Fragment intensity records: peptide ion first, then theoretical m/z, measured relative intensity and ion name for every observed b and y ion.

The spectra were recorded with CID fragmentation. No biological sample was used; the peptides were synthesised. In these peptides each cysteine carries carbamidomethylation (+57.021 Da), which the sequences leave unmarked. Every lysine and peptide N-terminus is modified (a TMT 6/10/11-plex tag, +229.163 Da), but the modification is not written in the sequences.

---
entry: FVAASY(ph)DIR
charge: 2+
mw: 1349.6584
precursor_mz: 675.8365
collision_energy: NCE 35
peak_mz: [288.203, 377.239, 476.307, 547.344, 618.381, 646.260, 705.413, 733.292, 804.329, 875.366, 948.443, 974.434, 1063.470, 1176.554]
i: [67, 11, 14, 11, 9, 1, 3, 3, 8, 14, 2, 10, 100, 8]
label: ["y_2", "b_1", "b_2", "b_3", "b_4", "y_4", "b_5", "y_5", "y_6", "y_7", "b_6", "y_8", "b_7", "b_8"]

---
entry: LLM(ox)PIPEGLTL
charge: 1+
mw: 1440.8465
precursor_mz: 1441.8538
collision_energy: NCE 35
peak_mz: [456.338, 603.374, 629.350, 700.427, 813.511, 839.487, 986.523, 1039.606, 1096.627, 1099.607, 1209.711, 1310.759]
i: [15, 31, 26, 5, 100, 21, 8, 36, 14, 6, 47, 37]
label: ["b_2", "b_3", "y_6", "b_4", "b_5", "y_8", "y_9", "b_7", "b_8", "y_10", "b_9", "b_10"]

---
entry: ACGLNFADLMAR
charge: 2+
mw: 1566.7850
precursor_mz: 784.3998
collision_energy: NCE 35
peak_mz: [246.156, 301.207, 377.197, 461.238, 490.281, 518.259, 554.284, 605.308, 631.344, 634.300, 676.345, 745.386, 823.413, 892.455, 937.456, 963.492, 1050.540, 1078.519, 1107.562, 1191.603, 1267.592, 1322.643, 1393.681]
i: [1, 5, 4, 5, 85, 8, 2, 4, 10, 2, 4, 20, 6, 12, 12, 11, 4, 100, 8, 10, 16, 7, 10]
label: ["y_2", "b_1", "y_3", "b_2", "y_4", "b_3", "y_10++", "y_5", "b_4", "y_11++", "y_6", "b_5", "y_7", "b_6", "y_8", "b_7", "y_9", "b_8", "y_10", "b_9", "y_11", "b_10", "b_11"]

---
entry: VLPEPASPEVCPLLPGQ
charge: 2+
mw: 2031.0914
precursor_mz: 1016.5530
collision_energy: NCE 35
peak_mz: [301.151, 329.239, 414.235, 442.323, 624.372, 668.418, 784.402, 836.508, 883.471, 923.540, 1109.566, 1149.635, 1196.598, 1248.704, 1364.688, 1408.734, 1590.783, 1618.871, 1703.867, 1731.955]
i: [24, 1, 4, 3, 10, 8, 16, 7, 1, 18, 10, 2, 5, 23, 4, 19, 1, 5, 1, 100]
label: ["y_3", "b_1", "y_4", "b_2", "y_6", "b_4", "y_7", "b_6", "y_8", "b_7", "y_10", "b_9", "y_11", "b_10", "y_13", "b_11", "y_15", "b_13", "y_16", "b_14"]

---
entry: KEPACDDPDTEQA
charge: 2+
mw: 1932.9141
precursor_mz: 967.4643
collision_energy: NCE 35
peak_mz: [580.313, 587.428, 637.826, 660.284, 686.353, 716.471, 743.866, 775.310, 794.390, 813.523, 858.911, 884.561, 890.337, 922.940, 1044.591, 1050.368, 1159.618, 1218.458, 1274.645, 1347.500, 1486.725, 1716.815]
i: [25, 11, 100, 34, 9, 25, 86, 7, 10, 1, 47, 7, 1, 52, 2, 1, 32, 9, 87, 1, 3, 2]
label: ["b_6++", "b_1", "b_7++", "y_6", "b_8++", "b_2", "b_9++", "y_7", "b_10++", "b_3", "b_11++", "b_4", "y_8", "b_12++", "b_5", "y_9", "b_6", "y_11", "b_7", "y_12", "b_9", "b_11"]